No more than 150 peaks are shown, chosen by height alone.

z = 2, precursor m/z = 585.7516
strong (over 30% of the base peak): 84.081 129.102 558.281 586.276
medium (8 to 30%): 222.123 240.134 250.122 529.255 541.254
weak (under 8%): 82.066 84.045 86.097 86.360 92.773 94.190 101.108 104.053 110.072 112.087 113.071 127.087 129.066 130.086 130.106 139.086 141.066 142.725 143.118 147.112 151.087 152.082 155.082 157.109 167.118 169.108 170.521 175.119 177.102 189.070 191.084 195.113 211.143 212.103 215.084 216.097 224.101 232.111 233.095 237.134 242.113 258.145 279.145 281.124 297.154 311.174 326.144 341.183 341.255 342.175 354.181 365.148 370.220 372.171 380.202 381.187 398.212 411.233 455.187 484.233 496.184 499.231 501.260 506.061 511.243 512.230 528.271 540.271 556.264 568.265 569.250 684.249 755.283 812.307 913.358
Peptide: EKTGAGMMDCK
Posterior probability: 0.99
Not ruled out: none found
Mods: none | Chemical formula: C45H79N13O17S3 | Theoretical neutral mass: 1169.4879 Da | Explained intensity: 44% | Bonds covered: 8 of 10 | From protein: Elongation factor Ts (tsf, A0A0B6AK42) | Residues: 13-23 | Observed mass: 1169.489 Da | Residues whose order the peaks leave open: E1-K2, G6-M7
Labelled peaks: Imm-E-H2O 84.045; Imm-K-NH3 84.081; Imm-K 101.108; Imm-M 104.053; y1-H2O 129.102; y1-NH3 130.086; y1-H2O M+1 130.106; y1 147.112; y2-H2O 232.111; y2-NH3 233.095; b2-H2O 240.134; y2 250.122; b2 258.145; b3-H2O 341.183; y3 365.148; y4 496.184; y10-H2O++ 512.230; y6 684.249; y7 755.283; y8 812.307; y9 913.358

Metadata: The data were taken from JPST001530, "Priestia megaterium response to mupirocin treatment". Organism: Priestia megaterium NBRC 15308 = ATCC 14581. Sample details: strain: NBRC 15308 (ATCC 14581). The enzyme used for digestion was trypsin. The measurements were made on Q Exactive.